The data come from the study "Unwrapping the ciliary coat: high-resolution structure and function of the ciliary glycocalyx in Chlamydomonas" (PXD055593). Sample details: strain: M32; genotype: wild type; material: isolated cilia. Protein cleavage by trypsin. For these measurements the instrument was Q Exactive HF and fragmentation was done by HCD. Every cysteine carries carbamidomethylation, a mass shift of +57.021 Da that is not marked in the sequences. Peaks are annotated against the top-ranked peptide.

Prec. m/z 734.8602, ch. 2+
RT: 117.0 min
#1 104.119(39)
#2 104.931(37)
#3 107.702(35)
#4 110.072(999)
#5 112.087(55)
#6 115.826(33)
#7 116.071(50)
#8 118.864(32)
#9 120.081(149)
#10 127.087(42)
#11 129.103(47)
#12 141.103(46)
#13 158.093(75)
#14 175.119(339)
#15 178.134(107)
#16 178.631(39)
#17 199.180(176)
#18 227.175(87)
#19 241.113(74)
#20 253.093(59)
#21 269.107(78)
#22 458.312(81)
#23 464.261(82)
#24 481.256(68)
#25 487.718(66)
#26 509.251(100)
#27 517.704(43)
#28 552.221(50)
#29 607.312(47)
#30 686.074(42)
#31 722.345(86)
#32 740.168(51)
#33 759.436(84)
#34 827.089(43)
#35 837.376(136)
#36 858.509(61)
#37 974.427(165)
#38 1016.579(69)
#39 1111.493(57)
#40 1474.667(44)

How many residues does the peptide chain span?
12 amino acid residues.

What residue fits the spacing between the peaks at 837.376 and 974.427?
A gap of 137.051 fits histidine (H), residue mass 137.059.

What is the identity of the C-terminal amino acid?
Arginine, R.

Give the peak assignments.
175.119 is y1, 464.261 is y4, 722.345 is y6, 837.376 is y7, 974.427 is y8, 487.718 is y8²⁺, 1111.493 is y9, 227.175 is b2, 158.093 is y1-NH3, 199.180 is a2, 241.113 is MH-CO internal, 253.093 is HD internal, 269.107 is MH internal, 110.072 is imm. H, 112.087 is imm. R-NH3, 120.081 is imm. F

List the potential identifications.
ILMHHDEEFAAR (high, 99%)